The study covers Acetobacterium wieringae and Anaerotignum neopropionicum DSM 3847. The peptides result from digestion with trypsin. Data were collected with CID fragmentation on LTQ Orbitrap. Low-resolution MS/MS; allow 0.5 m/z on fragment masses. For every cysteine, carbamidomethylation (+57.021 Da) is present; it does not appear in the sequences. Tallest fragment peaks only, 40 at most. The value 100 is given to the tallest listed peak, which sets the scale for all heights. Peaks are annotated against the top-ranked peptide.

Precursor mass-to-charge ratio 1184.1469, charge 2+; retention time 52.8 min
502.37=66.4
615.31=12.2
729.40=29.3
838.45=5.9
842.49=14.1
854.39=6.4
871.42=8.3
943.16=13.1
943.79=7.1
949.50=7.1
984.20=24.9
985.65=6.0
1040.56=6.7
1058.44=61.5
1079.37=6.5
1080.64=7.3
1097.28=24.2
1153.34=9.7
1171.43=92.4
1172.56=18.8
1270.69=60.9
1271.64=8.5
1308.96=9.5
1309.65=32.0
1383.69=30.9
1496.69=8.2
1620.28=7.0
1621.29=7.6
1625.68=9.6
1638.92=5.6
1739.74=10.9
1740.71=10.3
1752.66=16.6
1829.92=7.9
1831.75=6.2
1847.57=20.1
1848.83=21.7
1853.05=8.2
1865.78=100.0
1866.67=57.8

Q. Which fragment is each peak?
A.
502.37  y4
615.31  y5
729.40  y6
842.49  y7
854.39  b8-NH3
871.42  b8
943.16  y8
984.20  b9
1040.56  y9-H2O
1058.44  y9
1079.37  b10-H2O
1080.64  b10-NH3
1097.28  b10
1171.43  y10
1172.56  y10 isotope
1270.69  y11
1271.64  y11 isotope
1309.65  b12
1383.69  y12
1496.69  y13
1625.68  y14
1638.92  b15
1739.74  y15
1740.71  y15 isotope
1752.66  b16
1848.83  b17-NH3
1853.05  y16
1865.78  b17
1866.67  b17 isotope

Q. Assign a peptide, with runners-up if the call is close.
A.
  IQDSAINELLVLDTINLPEEK, probability 90%

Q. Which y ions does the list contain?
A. y4, y5, y6, y7, y8, y9, y10, y11, y12, y13, y14, y15 and y16.